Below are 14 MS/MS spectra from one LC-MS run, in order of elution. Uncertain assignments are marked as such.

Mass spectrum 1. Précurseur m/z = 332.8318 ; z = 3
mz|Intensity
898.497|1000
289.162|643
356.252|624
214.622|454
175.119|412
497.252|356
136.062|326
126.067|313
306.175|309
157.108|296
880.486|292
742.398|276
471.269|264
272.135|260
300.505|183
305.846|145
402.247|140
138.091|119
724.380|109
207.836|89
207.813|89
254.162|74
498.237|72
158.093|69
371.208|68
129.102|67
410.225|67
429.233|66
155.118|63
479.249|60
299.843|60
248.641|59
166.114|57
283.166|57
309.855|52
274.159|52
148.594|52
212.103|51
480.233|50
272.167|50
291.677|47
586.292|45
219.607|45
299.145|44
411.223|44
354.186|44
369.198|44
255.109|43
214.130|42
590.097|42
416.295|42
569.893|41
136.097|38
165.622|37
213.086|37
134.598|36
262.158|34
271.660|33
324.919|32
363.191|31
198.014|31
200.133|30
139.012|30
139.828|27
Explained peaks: no assignments
Plausible peptides: not identified

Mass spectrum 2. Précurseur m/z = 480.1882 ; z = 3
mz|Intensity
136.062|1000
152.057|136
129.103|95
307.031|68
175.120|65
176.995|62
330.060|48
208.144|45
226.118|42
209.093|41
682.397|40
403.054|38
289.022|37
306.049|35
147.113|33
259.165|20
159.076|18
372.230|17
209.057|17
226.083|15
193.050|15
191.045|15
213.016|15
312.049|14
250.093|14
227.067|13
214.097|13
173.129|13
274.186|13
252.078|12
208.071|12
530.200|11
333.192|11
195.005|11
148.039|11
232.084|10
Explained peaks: no assignments
Plausible peptides: no reliable match

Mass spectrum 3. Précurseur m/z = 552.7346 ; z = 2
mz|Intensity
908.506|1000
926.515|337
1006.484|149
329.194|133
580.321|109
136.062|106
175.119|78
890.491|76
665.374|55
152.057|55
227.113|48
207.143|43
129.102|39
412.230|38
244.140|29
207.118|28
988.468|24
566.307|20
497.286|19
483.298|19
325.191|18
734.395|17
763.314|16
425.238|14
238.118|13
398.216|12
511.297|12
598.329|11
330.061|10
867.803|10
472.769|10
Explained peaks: y1 +R (175.119), y3 +PG (329.194), b2 +SR (244.140), y4-H3PO4 (398.216), y5-H3PO4 (497.286), b2-NH3 (227.113), b4-H3PO4 (412.230), b5-H3PO4 (511.297)
Plausible peptides:
  SRVS[Phospho]VS[Phospho]PGR - 0.90
Modified residues: phosphorylation on S4 and phosphorylation on S6
Theoretical neutral mass: 1103.4526 Da
Precursor error: +1.9 ppm
Bonds covered: 3 of 8
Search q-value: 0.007

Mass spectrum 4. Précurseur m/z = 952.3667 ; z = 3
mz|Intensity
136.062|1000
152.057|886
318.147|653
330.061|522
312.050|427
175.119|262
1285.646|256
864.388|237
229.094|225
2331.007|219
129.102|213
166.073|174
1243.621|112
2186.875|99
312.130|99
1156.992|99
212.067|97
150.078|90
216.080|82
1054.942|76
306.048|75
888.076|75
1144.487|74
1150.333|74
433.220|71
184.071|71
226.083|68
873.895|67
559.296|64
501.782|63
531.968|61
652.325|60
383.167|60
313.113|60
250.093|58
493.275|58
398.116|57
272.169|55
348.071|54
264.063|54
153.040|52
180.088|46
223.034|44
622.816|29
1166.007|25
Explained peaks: y1 +R (175.119), y10^2 (501.782), y11^2 +D (559.296), y13^2 +GE (652.325), b2 +NN (229.094), y13-H2O (1285.646), b2-NH3 (212.067), b3-H2O (312.130), b3-NH3 (313.113), b4-H2O (383.167)
Plausible peptides:
  NNTAADT[Phospho]EDEES[Phospho]DGEDRGGGTSGVRR - 0.35
  NNT[Phospho]AADTEDEES[Phospho]DGEDRGGGTSGVRR - 0.15
  NNT[Phospho]AADT[Phospho]EDEESDGEDRGGGTSGVRR - 0.10

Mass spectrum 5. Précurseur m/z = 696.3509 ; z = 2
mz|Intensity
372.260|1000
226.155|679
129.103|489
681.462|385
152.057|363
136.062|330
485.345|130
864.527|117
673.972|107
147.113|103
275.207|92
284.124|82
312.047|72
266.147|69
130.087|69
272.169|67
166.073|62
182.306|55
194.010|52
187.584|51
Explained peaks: y1 +K (147.113), y2 +K (275.207), y3 +P (372.260), y4 +L (485.345), y6 +PV (681.462), y1-H2O (129.103), y1-NH3 (130.087), y8-H3PO4 (864.527), b3-H2O (284.124), int PK (226.155)
Plausible peptides:
  VSDQNS[Phospho]PVLPKK - 0.90
  VS[Phospho]DQNSPVLPKK - 0.05
Modified residues: phosphorylation on S6
Theoretical neutral mass: 1390.6857 Da
Precursor error: +1.1 ppm
Bonds covered: 5 of 11

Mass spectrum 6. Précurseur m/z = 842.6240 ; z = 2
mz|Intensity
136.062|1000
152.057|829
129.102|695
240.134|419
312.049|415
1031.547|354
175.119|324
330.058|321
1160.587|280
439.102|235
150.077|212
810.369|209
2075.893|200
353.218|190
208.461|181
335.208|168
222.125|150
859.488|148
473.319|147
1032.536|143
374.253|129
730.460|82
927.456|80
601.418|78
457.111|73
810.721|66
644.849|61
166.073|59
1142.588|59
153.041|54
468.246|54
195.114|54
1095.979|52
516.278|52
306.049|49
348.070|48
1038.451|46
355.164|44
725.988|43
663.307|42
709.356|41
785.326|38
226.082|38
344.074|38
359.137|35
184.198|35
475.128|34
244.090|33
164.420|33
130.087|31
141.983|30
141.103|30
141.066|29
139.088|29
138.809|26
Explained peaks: no assignments
Plausible peptides: unknown

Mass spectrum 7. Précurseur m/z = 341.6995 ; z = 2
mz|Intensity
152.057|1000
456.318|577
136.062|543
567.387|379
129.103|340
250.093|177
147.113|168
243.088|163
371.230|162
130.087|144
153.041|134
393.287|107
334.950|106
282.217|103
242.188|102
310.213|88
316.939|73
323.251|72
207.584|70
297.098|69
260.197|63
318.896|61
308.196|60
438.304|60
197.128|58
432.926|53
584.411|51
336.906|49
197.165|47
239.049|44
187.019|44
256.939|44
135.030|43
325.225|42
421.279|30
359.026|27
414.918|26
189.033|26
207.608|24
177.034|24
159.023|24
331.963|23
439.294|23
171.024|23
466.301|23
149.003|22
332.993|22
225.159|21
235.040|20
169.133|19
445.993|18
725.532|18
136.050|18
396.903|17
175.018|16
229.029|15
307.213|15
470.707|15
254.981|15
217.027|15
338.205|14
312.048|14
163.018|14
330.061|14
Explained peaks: no assignments
Plausible peptides: no confident match

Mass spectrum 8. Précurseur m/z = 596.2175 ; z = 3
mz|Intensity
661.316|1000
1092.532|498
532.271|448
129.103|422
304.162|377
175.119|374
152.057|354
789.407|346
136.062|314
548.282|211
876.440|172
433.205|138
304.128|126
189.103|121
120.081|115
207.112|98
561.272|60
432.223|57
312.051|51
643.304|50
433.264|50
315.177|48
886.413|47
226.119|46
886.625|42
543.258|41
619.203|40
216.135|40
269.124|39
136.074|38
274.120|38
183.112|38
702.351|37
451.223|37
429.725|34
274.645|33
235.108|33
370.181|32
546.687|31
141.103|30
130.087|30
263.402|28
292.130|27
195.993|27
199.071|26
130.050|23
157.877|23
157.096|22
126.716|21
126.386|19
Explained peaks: y1 +R (175.119), y2 +E (304.162), y3^2 +F (226.119), y4 +P (548.282), y4^2 (274.645), b2-NH3 (269.124), immonium F (120.081)
Plausible peptides:
  ERS[Phospho]DSGGSSS[Phospho]EPFER - 0.20
  ERS[Phospho]DSGGSS[Phospho]SEPFER - 0.15
  ERSDS[Phospho]GGSSS[Phospho]EPFER - 0.10
  ERSDS[Phospho]GGSS[Phospho]SEPFER - 0.10

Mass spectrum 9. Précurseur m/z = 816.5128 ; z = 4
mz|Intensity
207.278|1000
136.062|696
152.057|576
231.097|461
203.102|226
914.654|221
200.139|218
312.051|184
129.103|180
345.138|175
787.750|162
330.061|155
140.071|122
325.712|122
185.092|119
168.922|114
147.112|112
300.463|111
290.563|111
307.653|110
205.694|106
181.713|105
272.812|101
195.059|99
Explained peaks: no assignments
Plausible peptides: unassigned

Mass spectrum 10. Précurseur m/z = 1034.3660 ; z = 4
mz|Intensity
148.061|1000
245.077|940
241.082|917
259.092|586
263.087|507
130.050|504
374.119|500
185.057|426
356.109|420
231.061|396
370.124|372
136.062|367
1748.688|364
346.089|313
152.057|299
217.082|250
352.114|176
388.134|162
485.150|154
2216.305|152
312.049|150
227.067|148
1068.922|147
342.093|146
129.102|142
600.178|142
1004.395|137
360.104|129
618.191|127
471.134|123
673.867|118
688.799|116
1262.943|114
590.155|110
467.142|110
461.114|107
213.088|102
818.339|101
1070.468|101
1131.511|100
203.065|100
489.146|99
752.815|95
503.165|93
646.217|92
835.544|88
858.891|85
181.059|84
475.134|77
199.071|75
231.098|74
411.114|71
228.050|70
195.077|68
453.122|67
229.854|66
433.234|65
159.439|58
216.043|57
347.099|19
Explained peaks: no assignments
Plausible peptides: no confident match

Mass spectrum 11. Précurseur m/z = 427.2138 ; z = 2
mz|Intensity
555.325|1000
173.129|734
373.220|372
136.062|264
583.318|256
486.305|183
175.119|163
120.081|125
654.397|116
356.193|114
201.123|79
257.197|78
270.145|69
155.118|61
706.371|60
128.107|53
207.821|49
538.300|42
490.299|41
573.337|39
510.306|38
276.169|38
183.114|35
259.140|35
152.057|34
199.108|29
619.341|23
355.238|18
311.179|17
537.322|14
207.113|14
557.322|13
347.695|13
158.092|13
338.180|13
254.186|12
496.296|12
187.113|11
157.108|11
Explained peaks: y1 +R (175.119), y2 +T (276.169), y3 +P (373.220), y4 +L (486.305), b2 +TV (201.123), y1-H2O (157.108), y1-NH3 (158.092), y2-NH3 (259.140), y3-NH3 (356.193), y5-H3PO4 (555.325), y6-H3PO4 (654.397), b2-H2O (183.114), b3-H3PO4 (270.145), a2 (173.129), int PT (199.108)
Plausible peptides:
  TVS[Phospho]LPTR - 0.95
Modified residues: phosphorylation on S3
Theoretical neutral mass: 852.4106 Da
Precursor error: +2.8 ppm
Bonds covered: 5 of 6
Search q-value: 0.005

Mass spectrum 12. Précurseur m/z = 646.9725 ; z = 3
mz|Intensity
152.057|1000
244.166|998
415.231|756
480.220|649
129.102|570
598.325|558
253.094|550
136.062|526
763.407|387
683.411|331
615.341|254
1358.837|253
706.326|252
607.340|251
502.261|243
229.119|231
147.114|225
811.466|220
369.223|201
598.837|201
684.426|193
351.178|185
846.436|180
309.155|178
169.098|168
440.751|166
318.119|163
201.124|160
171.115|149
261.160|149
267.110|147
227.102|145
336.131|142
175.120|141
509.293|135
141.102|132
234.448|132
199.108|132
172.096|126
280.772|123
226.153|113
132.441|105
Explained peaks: y1 +K (147.114), y2 +P (244.166), y7 (683.411), b3 +VNH (351.178), b4 +E (480.220), b6 +PE (706.326), y1-H2O (129.102), y10-H3PO4^2 (440.751)
Plausible peptides:
  VNHEPEPASGAS[Phospho]PGATIPK - 0.85
Modified residues: phosphorylation on S12
Theoretical neutral mass: 1937.8884 Da
Precursor error: +3.7 ppm
Bonds covered: 6 of 18

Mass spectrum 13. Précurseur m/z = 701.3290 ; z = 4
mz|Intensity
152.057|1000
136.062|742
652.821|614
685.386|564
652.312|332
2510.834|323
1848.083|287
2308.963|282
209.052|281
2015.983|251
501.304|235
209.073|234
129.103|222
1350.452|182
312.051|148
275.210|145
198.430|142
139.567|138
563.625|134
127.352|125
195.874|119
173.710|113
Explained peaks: y2 +KK (275.210), y4 +PE (501.304), y6 +PS (685.386), y12^2 (652.821), y1-H2O (129.103), b11-H3PO4^2 (652.312)
Plausible peptides:
  HIKEEPLS[Phospho]EEEPC[Carbamidomethyl]TSTAVPSPEKK - 0.50

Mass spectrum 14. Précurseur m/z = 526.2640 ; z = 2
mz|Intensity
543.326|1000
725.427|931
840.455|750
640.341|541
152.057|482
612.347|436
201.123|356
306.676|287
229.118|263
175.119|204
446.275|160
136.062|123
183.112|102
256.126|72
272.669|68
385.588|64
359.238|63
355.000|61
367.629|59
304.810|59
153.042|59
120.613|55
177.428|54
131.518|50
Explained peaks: y1 +R (175.119), y3 +AL (359.238), y4 +S (446.275), y5 +P (543.326), b2 +ID (229.118), y6-H3PO4 (612.347), y6-H3PO4^2 (306.676), y7-H3PO4 (725.427), y8-H3PO4 (840.455), a2 (201.123)
Plausible peptides:
  IDIS[Phospho]PSALR - 0.99
Modified residues: phosphorylation on S4
Theoretical neutral mass: 1050.5111 Da
Precursor error: +2.3 ppm
Bonds covered: 5 of 8
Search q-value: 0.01

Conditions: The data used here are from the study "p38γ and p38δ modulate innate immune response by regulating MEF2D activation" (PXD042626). Sample organism: Mus musculus. Digestion: trypsin. Tandem mass spectra were obtained on Q Exactive HF.